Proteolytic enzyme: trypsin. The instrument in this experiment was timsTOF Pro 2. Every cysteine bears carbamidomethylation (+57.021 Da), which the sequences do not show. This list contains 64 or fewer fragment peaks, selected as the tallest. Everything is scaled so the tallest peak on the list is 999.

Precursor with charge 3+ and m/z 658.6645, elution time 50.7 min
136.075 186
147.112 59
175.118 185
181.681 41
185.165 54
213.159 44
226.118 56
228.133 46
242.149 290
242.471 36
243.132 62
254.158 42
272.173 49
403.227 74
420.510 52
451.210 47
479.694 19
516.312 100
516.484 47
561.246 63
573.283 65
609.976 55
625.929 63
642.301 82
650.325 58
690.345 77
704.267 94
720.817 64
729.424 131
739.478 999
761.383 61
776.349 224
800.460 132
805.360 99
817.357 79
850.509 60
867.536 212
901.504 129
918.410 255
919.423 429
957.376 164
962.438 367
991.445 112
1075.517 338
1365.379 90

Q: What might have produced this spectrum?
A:
1. DKEESDIQQTANVLVER (prob. 0.99)

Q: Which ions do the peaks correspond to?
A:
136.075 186 unassigned
147.112 59 unassigned
175.118 185 y1
181.681 41 unassigned
185.165 54 unassigned
213.159 44 unassigned
226.118 56 b2-H2O
228.133 46 unassigned
242.149 290 unassigned
242.471 36 unassigned
243.132 62 unassigned
254.158 42 unassigned
272.173 49 unassigned
403.227 74 y3
420.510 52 unassigned
451.210 47 unassigned
479.694 19 unassigned
516.312 100 y4
516.484 47 unassigned
561.246 63 unassigned
573.283 65 unassigned
609.976 55 unassigned
625.929 63 unassigned
642.301 82 unassigned
650.325 58 unassigned
690.345 77 unassigned
704.267 94 b6
720.817 64 unassigned
729.424 131 y6
739.478 999 unassigned
761.383 61 unassigned
776.349 224 unassigned
800.460 132 y7
805.360 99 unassigned
817.357 79 b7
850.509 60 unassigned
867.536 212 unassigned
901.504 129 y8
918.410 255 unassigned
919.423 429 unassigned
957.376 164 unassigned
962.438 367 unassigned
991.445 112 unassigned
1075.517 338 unassigned
1365.379 90 unassigned

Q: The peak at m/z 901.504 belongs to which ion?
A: Ion y8 is the peak at m/z 901.504: the last 8 residues (TANVLVER), charge 1+.

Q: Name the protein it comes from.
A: Uncharacterized protein (GSPATT00013763001, A0D5L6), residues 277 to 293 (not unique: other genes encoding it, 1).

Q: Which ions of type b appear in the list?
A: b6 and b7.

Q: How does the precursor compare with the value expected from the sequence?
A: Compared with the calculated m/z (658.6640), the error amounts to +0.8 ppm.